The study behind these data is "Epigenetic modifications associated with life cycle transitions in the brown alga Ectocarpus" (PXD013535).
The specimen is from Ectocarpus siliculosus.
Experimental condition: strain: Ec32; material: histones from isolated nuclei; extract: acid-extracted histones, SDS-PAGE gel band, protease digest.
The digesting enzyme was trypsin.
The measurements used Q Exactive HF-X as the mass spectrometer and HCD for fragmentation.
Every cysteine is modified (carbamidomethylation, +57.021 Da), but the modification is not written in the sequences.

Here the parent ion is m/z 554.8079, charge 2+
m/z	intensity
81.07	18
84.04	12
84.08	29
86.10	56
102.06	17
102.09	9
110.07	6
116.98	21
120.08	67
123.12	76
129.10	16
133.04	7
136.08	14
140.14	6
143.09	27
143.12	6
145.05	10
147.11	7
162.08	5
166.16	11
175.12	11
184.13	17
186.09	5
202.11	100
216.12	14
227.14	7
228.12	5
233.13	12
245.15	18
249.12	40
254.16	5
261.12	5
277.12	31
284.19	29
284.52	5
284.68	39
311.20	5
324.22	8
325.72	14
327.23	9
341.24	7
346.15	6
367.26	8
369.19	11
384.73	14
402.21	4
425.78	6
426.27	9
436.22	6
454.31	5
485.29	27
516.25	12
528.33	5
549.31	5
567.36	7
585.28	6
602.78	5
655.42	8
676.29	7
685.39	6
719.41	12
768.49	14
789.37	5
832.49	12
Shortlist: {"FELGLLM[Oxidation]AAK": 0.99}
PTMs: oxidation on M7
Molecular formula: C51H85N11O14S
Precursor error: +1.3 ppm
Share of listed intensity explained: 31%
Bond coverage: 5 of 9
From protein: Uncharacterized protein (Esi_0198_0026, D8LHQ3)
Protein's organism: Ectocarpus siliculosus
Fragment annotation:
m/z 147.11: y1
m/z 436.22: y4
m/z 549.31: y5
m/z 719.41: y7
m/z 832.49: y8
m/z 277.12: b2
m/z 129.10: y1-H2O
m/z 249.12: a2
m/z 84.04: immonium E-H2O
m/z 84.08: immonium K-NH3
m/z 86.10: immonium L/I
m/z 102.06: immonium E
m/z 120.08: immonium F